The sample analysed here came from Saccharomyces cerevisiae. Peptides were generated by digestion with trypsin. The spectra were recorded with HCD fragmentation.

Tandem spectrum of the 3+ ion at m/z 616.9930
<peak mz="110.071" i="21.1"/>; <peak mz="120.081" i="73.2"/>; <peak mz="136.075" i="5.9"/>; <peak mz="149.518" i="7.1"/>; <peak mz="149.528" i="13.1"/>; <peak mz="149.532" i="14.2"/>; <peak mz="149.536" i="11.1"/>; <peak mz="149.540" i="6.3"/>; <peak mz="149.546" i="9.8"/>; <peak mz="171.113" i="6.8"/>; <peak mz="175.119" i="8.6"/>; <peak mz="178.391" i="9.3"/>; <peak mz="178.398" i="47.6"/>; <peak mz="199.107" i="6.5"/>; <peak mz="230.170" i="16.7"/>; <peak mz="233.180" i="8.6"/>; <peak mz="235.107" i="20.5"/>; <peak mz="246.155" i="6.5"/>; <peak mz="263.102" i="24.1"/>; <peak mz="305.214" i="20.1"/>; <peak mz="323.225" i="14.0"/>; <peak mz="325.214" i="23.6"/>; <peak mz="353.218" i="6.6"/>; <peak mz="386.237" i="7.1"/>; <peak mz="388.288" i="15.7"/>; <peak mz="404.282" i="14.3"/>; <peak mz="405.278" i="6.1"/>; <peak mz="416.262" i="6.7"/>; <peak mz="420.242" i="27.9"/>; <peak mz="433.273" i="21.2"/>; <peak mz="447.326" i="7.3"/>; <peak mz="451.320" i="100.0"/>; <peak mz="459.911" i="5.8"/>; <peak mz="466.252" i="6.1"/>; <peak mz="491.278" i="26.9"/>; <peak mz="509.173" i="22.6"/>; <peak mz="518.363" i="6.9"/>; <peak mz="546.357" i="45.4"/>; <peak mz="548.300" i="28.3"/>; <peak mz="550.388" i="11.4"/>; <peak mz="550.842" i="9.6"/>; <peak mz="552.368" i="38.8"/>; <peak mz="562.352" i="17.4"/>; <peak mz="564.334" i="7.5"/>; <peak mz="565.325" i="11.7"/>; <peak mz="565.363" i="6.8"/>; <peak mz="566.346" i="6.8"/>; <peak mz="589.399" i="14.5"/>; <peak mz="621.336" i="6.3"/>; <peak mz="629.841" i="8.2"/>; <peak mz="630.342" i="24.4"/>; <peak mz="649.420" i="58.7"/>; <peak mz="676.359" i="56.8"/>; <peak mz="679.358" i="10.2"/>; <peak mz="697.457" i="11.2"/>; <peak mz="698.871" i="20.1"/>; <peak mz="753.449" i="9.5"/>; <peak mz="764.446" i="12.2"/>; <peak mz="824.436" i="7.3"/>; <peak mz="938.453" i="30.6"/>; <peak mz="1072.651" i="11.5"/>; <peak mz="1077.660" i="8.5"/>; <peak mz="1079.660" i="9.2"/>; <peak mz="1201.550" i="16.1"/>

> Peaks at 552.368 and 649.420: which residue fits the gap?
Gap of 97.052 observed, consistent with residue mass 97.053 for proline (P).

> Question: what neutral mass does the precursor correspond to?
Computed: 1847.957 Da. Method: (m/z − 1.00728) × 3.

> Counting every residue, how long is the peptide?
It has 11 residues.

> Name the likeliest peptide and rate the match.
[+304.2071]-DAGQFDFDPTK[+304.2071]
Probability: 0.99

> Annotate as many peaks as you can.
- 120.081: imm F
- 171.113: internal-PT-CO
- 199.107: internal-PT
- 235.107: internal-FD-CO
- 263.102: internal-FD
- 305.214: whole tag
- 325.214: y3 2+
- 420.242: b1
- 451.320: y1
- 491.278: b2
- 548.300: b3
- 552.368: y2
- 649.420: y3
- 676.359: b4
- 764.446: y4
- 938.453: b6

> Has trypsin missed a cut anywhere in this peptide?
Zero.

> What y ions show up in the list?
y1, y2, y3 and y4.